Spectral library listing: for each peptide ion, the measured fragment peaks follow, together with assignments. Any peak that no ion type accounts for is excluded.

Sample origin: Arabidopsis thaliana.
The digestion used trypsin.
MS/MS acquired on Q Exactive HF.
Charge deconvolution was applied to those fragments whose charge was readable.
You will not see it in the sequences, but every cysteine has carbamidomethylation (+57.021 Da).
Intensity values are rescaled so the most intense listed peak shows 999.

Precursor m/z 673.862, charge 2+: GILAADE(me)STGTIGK
129.102(242) = y1-H2O;130.086(68) = y1-NH3;143.082(31) = int AA;143.118(680) = a2;147.112(199) = y1;157.133(313) = int LA-CO;159.076(65) = int TG;171.112(727) = b2;185.128(400) = int LA;187.072(40) = int AD
187.143(69) = int TI-CO;197.128(89) = int TI-H2O;199.180(113) = int IL-CO;204.134(278) = y2;215.138(68) = int TI;227.174(95) = int IL;284.196(999) = b3;317.218(111) = y3;327.240(72) = a4;355.234(213) = b4
371.190(65) = int LAAD;398.274(91) = a5;418.260(104) = y4;426.269(31) = b5;475.289(132) = y5;576.336(137) = y6;663.370(249) = y7;665.343(39) = precursor-NH3++;806.423(314) = y8;921.451(614) = y9
992.489(978) = y10;1045.506(29) = y11-H2O;1063.524(889) = y11;1176.605(254) = y12
Estimated confidence: fairly confident

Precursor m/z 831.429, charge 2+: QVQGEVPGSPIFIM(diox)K
120.081(14) = immonium F;129.102(27) = y1-H2O;147.113(13) = y1;183.149(14) = int PI-CO;186.087(13) = int QG;187.072(11) = int GE;211.108(36) = b2-NH3;211.144(29) = int PI;228.133(11) = b2;229.118(25) = int EV
286.138(38) = int GEV;297.118(28) = int QGE-H2O;310.143(56) = y2;315.130(132) = int QGE;339.166(469) = b3-NH3;396.187(288) = b4-NH3;414.197(14) = int VQGE;423.226(33) = y3;452.247(29) = int PGSPI;525.230(357) = b5-NH3
570.297(82) = y4;624.294(31) = b6-NH3;780.435(102) = y6;867.451(50) = y7;924.471(25) = y8;1003.525(30) = y9-H2O;1021.539(999) = y9;1120.600(116) = y10;1306.665(11) = y12
Estimated confidence: fairly confident